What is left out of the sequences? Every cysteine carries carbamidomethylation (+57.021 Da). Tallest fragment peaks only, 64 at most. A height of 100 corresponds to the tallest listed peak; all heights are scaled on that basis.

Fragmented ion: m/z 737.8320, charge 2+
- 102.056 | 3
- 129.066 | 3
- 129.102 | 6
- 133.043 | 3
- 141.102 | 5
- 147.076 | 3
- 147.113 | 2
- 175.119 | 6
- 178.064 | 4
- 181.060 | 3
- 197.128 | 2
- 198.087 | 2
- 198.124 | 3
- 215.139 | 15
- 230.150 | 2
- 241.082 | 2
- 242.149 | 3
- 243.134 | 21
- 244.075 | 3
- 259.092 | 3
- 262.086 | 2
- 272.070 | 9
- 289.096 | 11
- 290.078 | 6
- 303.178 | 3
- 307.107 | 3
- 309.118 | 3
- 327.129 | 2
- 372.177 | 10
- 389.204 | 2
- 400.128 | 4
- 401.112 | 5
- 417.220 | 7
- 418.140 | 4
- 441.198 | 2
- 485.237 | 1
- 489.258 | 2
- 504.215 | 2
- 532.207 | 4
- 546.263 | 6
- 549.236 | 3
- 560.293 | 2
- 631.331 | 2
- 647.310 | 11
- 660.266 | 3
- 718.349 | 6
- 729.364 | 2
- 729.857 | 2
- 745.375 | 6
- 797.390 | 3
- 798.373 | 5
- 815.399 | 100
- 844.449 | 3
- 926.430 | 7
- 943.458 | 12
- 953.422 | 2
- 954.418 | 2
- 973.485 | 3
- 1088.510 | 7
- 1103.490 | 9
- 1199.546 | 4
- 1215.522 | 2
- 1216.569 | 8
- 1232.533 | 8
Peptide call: LEECQPATENQR
Match confidence: secure
PTMs: only the fixed ones | Chemical formula: C58H95N19O24S | Backbone bonds with an ion: 10 of 11 | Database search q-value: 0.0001 | Species: Mus musculus | Observed mass: 1473.649 Da | Residues the ladder does not order: L1-E2
Annotation: 815.399 (y7); 243.134 (b2); 215.139 (a2); 943.458 (y8); 289.096 (internal CQ); 647.310 (y5); 372.177 (b3); 1103.490 (y9); 272.070 (internal EC-H2O); 1232.533 (y10); 417.220 (y3); 926.430 (y8-NH3); 175.119 (y1); 718.349 (y6); 546.263 (y4); 290.078 (internal EC); 798.373 (y7-NH3); 400.128 (internal ECQ-H2O); 532.207 (b4); 418.140 (internal ECQ); 259.092 (internal EE); 133.043 (imm C(cam)); 303.178 (y2); 797.390 (y7-H2O); 660.266 (b5); 102.056 (imm E); 241.082 (internal EE-H2O); 504.215 (a4); 262.086 (internal EC-CO)

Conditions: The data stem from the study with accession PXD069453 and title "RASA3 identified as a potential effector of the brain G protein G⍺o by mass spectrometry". Sample organism: Mus musculus. Whole brain lysate pretreated with GDP or GTPγS; anti-Gαo or control IgG crosslinked-bead IP; short SDS-PAGE gel plug, in-gel trypsin digestion; nanoACQUITY UPLC C18, Q Exactive Plus DDA HCD. The sample: material: whole brain lysate immunoprecipitate; treatment: anti-Gαo IP, GTPγS; dose: 100 µM nucleotide; extract: gel plug in-gel tryptic digest. The enzyme used for digestion was trypsin. MS2 spectra: HCD, acquired on Q Exactive Plus.